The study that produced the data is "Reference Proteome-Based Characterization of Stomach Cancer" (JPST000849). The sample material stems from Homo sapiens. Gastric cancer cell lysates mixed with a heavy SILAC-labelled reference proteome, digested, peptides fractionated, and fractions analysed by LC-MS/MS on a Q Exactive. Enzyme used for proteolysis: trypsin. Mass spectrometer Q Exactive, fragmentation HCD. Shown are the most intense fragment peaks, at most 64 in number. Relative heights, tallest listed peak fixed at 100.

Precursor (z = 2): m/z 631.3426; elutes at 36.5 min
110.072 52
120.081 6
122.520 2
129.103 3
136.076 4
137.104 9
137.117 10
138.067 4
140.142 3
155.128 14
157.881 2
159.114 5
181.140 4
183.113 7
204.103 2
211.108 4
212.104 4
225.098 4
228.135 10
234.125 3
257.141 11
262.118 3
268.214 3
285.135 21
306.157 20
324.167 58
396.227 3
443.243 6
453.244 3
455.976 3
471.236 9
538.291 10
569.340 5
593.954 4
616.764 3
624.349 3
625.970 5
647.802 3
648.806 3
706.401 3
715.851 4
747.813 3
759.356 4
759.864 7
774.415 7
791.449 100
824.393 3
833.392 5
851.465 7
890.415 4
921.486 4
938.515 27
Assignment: SVHFPGQAVGTR(+6.02)
Est. probability: 0.85
Modified residues: a heavy SILAC label on R12; Explained intensity: 71%; Bond coverage: 4 of 11; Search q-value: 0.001; Source protein: Glutamine--fructose-6-phosphate aminotransferase [isomerizing] 1 (GFPT1, Q06210); Position in protein: 191-202; Species: Homo sapiens; Stretches of unproven order: S1-V2, P5-T11
Annotated peaks: {"immonium H": 110.07, "immonium F": 120.08, "a2+": 159.11, "y1+": 181.14, "internal AVG": 228.14, "internal HF-CO": 257.14, "internal HF": 285.14, "b3-H2O+": 306.16, "b3+": 324.17, "y8++": 396.23, "a4+": 443.24, "internal PGQAV": 453.24, "b4+": 471.24, "y10++": 538.29, "y8-NH3+": 774.42, "y8+": 791.45, "y9-NH3+": 921.49, "y9+": 938.52}